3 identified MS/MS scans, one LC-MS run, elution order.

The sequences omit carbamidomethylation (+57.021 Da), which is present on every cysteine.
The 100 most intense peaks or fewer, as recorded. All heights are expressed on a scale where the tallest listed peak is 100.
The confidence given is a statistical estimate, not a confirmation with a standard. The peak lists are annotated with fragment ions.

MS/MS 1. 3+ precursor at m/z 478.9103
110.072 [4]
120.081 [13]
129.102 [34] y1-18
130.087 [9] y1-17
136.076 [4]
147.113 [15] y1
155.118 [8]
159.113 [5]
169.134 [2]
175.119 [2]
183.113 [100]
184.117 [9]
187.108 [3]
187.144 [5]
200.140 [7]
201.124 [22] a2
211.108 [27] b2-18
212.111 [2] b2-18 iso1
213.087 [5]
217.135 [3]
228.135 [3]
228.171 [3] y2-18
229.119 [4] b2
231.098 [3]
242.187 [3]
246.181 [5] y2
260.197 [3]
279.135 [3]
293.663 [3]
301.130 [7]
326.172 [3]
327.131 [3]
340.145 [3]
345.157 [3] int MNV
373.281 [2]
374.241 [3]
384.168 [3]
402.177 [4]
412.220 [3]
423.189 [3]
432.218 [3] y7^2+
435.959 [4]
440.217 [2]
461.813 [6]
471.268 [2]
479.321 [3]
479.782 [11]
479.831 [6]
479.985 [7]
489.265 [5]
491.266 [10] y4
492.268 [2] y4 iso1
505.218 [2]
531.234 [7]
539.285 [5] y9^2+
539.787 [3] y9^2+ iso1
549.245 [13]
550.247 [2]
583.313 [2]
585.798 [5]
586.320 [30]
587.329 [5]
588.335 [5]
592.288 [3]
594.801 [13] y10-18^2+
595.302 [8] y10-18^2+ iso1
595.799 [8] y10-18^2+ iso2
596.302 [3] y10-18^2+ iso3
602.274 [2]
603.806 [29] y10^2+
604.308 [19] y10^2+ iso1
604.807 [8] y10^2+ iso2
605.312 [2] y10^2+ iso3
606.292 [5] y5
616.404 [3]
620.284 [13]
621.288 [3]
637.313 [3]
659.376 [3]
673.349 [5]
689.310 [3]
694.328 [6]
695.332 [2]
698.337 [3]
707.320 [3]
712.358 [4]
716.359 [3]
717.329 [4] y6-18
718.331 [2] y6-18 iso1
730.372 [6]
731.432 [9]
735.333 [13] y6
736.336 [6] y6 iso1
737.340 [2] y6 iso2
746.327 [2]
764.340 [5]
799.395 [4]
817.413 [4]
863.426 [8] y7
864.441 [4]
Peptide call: (+42.01)-SVETIKEDMNVK - 0.99
Error: +1.3 ppm
Bond coverage: 8 of 11
Protein match: Interferon gamma (IFNG, P01579)
Protein's organism: Homo sapiens
Order not shown by the fragments: S1-V2, T4-I5, M9-N10

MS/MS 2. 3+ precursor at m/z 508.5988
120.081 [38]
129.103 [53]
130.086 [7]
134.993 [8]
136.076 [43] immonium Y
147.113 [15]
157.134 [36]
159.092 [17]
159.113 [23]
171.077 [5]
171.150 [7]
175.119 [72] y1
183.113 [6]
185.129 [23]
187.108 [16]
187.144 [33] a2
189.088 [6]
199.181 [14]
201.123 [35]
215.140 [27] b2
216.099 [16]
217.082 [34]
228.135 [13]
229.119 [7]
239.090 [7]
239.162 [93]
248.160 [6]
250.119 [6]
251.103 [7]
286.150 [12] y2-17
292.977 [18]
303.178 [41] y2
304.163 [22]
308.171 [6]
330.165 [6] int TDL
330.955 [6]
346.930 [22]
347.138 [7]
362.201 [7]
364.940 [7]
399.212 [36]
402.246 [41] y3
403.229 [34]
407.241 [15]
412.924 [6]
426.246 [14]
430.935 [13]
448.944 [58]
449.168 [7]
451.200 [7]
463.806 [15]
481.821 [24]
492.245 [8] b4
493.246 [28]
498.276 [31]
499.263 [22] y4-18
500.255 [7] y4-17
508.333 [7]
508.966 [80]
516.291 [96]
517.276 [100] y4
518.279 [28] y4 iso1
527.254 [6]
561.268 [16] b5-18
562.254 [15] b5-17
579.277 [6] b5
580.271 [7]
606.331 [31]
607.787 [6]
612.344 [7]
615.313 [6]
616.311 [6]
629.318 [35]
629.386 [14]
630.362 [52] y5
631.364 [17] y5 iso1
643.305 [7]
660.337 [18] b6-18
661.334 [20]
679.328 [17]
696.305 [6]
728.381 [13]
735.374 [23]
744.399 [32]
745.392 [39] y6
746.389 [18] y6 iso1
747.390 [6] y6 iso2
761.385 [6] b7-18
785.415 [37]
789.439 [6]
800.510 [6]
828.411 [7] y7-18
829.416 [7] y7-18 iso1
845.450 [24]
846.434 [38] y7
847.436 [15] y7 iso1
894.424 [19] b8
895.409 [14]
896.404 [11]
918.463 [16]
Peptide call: LTNYSVTDLN(+0.98)VQR - 0.85
Error: +7.8 ppm
Bond coverage: 10 of 12
Protein match: Interferon gamma (IFNG, P01579)
Protein's organism: Homo sapiens
Order not shown by the fragments: L1-T2, N3-Y4

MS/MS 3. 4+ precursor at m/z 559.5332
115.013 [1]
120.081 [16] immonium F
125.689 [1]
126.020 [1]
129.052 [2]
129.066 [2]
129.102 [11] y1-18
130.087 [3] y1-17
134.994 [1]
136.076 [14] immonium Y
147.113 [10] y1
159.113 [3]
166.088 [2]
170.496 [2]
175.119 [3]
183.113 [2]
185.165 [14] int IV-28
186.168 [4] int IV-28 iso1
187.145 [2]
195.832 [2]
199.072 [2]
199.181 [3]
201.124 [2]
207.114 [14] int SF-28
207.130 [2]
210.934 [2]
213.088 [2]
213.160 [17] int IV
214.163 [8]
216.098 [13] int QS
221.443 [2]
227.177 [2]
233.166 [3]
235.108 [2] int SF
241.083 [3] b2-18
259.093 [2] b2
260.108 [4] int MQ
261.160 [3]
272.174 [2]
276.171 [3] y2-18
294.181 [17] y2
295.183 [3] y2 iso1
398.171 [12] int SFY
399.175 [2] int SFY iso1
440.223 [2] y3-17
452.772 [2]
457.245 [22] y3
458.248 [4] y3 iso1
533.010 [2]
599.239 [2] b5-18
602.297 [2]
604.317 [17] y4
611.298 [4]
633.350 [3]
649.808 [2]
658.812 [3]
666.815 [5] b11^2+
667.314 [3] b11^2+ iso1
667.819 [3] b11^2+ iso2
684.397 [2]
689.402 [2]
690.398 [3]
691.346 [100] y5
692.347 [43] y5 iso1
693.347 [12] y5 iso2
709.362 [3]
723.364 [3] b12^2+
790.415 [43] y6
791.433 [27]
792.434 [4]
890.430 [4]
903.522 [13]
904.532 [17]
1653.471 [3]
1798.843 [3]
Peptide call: EESDRKIMQSQIVSFYFK - 0.90
Error: -0.2 ppm
Bond coverage: 8 of 17
Protein match: Interferon gamma (IFNG, P01579)
Protein's organism: Homo sapiens
Order not shown by the fragments: S3-Q11

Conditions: In terms of species, the sample is from Homo sapiens. Enzyme: trypsin. Precursors were fragmented using HCD.